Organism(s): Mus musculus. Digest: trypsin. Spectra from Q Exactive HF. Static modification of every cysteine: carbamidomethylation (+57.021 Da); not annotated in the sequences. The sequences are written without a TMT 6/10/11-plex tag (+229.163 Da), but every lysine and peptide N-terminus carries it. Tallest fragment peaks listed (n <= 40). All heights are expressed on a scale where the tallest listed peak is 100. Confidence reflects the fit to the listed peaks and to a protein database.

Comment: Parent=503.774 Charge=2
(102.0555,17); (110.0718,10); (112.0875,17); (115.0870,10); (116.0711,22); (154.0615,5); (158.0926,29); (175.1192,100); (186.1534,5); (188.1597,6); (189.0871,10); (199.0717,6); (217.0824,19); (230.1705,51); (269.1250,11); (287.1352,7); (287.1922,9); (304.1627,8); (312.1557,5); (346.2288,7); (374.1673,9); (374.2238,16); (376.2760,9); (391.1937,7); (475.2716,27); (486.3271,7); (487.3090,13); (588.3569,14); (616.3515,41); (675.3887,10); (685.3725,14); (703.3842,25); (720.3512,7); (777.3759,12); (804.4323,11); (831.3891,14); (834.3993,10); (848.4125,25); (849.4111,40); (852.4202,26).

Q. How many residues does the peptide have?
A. Residue count: 7.

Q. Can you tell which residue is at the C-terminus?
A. Arginine, written R.

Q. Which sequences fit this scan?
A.
* GSELSER	95%

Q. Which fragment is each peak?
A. 175.12 y1, 304.16 y2, 391.19 y3, 720.35 y6, 287.19 b1, 374.22 b2, 616.35 b4, 703.38 b5, 158.09 y1-NH3, 287.14 y2-NH3, 374.17 y3-NH3, 685.37 b5-H2O, 346.23 a2, 475.27 a3, 588.36 a4, 675.39 a5, 189.09 int(SE-CO), 199.07 int(SE-H2O), 217.08 int(SE), 102.06 Imm-E, 112.09 Imm-R-NH3, 230.17 intact tag

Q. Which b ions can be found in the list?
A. b1, b2, b4 and b5.

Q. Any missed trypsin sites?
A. No.

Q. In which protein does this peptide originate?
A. Translation initiation factor eIF2B subunit beta (Eif2b2, Q99LD9), residues 8 to 14; it is shared, with other genes numbering 1.

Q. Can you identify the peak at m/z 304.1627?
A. m/z 304.1627 represents y2, namely the last 2 residues (ER), charge 1+.